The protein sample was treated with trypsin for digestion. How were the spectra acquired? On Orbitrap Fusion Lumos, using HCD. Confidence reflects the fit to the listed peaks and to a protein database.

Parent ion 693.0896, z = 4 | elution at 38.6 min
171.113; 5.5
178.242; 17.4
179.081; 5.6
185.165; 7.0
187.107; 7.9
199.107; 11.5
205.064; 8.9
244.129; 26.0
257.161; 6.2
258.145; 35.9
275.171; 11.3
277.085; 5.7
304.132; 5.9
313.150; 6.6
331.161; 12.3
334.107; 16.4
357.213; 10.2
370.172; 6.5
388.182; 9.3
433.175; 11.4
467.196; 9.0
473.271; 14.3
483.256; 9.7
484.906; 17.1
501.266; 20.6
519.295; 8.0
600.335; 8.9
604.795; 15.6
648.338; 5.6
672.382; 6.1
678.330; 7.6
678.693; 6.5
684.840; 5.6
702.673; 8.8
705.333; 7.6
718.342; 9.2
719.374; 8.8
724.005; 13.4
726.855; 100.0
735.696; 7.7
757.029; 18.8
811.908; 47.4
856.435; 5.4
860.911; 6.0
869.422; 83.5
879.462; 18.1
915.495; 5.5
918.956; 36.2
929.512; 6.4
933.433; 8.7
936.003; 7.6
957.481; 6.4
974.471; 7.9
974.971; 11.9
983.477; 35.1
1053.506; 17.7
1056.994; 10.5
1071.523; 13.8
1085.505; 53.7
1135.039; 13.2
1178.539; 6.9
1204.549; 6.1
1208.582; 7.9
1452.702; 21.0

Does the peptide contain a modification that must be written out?
Yes, the peptide bears oxidation on M9.

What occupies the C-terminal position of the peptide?
Lysine, i.e. K.

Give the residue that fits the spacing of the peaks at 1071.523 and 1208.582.
They sit 137.059 apart, and that matches histidine (H) (residue mass 137.059).

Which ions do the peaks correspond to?
y2 = 275.171; y4 = 519.295; y5 = 648.338; y6 = 719.374; y7 = 856.435; y8 = 957.481; y9 = 1071.523; y10 = 1208.582; y10 2+ = 604.795; y11 2+ = 678.330; y12 = 1452.702; y12 2+ = 726.855; y12 3+ = 484.906; y14 2+ = 811.908; y15 2+ = 869.422; y16 2+ = 918.956; y17 2+ = 983.477; y18 2+ = 1056.994; y19 2+ = 1085.505; y19 3+ = 724.005; y20 2+ = 1135.039; y20 3+ = 757.029; b3 = 244.129; b4 = 331.161; b5 = 388.182; b6 = 501.266; b7 = 600.335; b10 = 933.433; b13 = 1204.549; y2-H2O = 257.161; y2-NH3 = 258.145; y9-H2O = 1053.506; y12-NH3 2+ = 718.342; y15-NH3 2+ = 860.911; y17-H2O 2+ = 974.471; y17-NH3 2+ = 974.971; b4-H2O = 313.150; b5-H2O = 370.172; b6-H2O = 483.256; a6 = 473.271; int GI = 171.113; int VS = 187.107; int GM(ox) = 205.064; int M(ox)E = 277.085; int VGM(ox) = 304.132; int GM(ox)E = 334.107; int VSGI = 357.213; int VGM(ox)E = 433.175

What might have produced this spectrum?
{"SGVSGIVGM(ox)EVDGLPFHNTHAEMIQK": "very strong, 99%"}